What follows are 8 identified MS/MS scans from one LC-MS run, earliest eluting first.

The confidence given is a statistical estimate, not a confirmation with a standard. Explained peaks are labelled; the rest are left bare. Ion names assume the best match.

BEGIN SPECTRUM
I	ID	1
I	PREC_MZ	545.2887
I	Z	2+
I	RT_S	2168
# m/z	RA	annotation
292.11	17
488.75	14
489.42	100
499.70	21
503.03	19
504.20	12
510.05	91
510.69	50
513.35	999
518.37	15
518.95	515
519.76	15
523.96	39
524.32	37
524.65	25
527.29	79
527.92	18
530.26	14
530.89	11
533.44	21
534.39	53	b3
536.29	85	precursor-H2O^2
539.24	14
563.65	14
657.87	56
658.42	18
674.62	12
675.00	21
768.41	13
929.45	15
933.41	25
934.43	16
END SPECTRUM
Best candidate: (+304.21)-SAAYAM(+15.99)R (0.90)
Mods: a TMTpro tag on the N-terminus and oxidation on M6 | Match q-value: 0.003 | Protein's organism: Streptomyces formicae | Residues the ladder does not order: S1-A3, Y4-R7

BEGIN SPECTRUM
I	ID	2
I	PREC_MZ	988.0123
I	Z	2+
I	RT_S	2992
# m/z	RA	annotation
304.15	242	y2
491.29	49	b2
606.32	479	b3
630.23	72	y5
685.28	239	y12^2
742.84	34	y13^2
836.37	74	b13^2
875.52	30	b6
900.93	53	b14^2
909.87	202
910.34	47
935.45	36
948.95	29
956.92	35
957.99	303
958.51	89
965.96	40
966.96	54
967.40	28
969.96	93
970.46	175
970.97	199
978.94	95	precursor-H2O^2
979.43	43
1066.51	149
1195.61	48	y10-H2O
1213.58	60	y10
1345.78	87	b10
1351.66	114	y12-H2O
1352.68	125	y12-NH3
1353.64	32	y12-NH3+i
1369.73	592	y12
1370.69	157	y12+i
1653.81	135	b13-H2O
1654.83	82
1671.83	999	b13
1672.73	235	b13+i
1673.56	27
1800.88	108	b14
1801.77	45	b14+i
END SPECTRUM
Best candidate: (+304.21)-GEDGVLNVTRPNDER (0.99)
Mods: a TMTpro tag on the N-terminus | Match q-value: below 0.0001 | Protein's organism: Streptomyces formicae | Residues the ladder does not order: G1-E2, G4-V5, N7-R10, P11-D13

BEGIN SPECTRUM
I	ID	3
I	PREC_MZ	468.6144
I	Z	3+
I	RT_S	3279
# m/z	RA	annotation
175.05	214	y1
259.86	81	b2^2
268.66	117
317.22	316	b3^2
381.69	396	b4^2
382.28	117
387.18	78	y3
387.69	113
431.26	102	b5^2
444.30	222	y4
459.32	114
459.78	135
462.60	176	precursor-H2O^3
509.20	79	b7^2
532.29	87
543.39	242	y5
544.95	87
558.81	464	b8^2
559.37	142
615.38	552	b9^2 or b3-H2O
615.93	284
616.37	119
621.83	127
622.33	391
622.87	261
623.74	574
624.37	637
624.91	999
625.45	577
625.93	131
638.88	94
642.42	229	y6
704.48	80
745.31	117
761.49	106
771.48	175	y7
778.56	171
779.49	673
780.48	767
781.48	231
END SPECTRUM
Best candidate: (+304.21)-GRDEVVGVLR (0.99)
Mods: a TMTpro tag on the N-terminus | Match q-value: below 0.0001 | Protein's organism: Streptomyces formicae | Residues the ladder does not order: G1-R2

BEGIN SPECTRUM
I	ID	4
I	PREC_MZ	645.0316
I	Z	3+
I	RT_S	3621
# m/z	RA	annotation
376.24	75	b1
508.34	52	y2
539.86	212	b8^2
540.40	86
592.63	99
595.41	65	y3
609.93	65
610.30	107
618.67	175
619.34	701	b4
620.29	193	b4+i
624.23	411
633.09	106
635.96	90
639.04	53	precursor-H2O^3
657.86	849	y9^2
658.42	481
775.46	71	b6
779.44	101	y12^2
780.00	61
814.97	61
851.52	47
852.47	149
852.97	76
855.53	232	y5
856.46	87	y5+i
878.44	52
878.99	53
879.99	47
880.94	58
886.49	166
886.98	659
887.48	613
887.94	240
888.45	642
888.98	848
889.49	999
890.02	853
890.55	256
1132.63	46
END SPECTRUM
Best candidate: (+304.21)-AAGDGVFRPYSGK(+304.21) (0.99)
Mods: a TMTpro tag on the N-terminus and a TMTpro tag on K13 | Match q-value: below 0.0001 | Residues the ladder does not order: A2-D4, G5-V6, F7-R8, P9-Y10, G12-K13

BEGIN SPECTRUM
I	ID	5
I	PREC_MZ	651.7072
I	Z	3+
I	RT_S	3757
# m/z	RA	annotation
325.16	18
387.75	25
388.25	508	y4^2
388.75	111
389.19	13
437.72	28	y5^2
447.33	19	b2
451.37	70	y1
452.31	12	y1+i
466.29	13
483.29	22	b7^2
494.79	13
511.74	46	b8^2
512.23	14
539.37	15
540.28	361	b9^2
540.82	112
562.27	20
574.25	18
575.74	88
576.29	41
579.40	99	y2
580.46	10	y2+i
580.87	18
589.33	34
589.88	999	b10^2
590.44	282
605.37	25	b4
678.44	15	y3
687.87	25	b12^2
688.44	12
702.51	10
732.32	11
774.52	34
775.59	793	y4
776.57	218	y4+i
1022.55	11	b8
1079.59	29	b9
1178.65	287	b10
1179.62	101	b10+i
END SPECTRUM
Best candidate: (+304.21)-AASASC(+57.02)LGGVPVQK(+304.21) (0.99)
Mods: a TMTpro tag on the N-terminus, carbamidomethylation on C6 and a TMTpro tag on K14 | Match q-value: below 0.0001 | Protein's organism: Streptomyces formicae | Residues the ladder does not order: A1-A2, S3-A4, S5-L7

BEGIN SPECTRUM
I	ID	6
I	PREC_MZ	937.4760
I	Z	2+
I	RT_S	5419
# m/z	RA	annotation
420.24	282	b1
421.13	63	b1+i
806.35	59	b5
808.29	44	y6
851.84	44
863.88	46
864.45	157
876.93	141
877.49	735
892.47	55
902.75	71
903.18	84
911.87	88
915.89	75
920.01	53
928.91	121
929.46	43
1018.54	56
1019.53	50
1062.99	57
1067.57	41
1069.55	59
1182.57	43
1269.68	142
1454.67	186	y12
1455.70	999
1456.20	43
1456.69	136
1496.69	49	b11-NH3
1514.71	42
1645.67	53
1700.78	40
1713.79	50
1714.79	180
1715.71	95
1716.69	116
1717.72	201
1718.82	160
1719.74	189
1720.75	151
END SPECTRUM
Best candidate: (+304.21)-DGESLFLTC(+57.02)SVWR (0.90)
Mods: a TMTpro tag on the N-terminus and carbamidomethylation on C9 | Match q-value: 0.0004 | Residues the ladder does not order: G2-L5, F6-L7, T8-R13

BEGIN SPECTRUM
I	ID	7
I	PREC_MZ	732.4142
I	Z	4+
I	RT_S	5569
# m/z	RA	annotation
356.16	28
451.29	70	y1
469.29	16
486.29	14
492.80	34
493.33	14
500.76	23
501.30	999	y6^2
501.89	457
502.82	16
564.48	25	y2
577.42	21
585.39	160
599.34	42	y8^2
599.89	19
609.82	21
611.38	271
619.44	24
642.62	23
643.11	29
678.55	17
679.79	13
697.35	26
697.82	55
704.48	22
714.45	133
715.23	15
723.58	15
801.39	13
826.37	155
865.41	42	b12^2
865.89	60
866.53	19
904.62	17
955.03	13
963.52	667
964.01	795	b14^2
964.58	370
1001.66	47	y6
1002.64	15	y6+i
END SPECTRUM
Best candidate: (+304.21)-DLAPFRPAWLEEPVPPENLK(+304.21) (0.90)
Mods: a TMTpro tag on the N-terminus and a TMTpro tag on K20 | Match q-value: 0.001 | Protein's organism: Streptomyces formicae | Residues the ladder does not order: D1-E12, P13-V14, P15-N18

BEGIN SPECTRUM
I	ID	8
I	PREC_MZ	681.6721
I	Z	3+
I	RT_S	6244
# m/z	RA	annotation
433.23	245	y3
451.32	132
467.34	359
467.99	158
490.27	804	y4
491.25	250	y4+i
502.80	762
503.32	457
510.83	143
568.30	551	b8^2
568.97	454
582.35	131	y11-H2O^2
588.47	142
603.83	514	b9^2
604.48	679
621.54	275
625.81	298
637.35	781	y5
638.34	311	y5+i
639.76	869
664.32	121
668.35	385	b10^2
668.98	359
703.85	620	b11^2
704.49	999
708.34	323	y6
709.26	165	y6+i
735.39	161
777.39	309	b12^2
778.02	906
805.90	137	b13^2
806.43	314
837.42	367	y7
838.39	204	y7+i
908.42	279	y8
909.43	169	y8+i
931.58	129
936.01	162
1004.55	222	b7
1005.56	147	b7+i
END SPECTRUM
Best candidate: (+304.21)-IDDTLAAMAEAFGEER (0.90)
Mods: a TMTpro tag on the N-terminus | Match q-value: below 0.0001 | Protein's organism: Streptomyces formicae | Residues the ladder does not order: I1-A7, E14-R16

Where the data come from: The sample originates from Streptomyces formicae. Sample details: material: whole-cell biomass; medium: SFM agar; time: 5 days growth. Enzyme used for proteolysis: trypsin. These are CID spectra acquired on Orbitrap Eclipse. Fragments were measured at unit resolution, so match them within 0.5 m/z.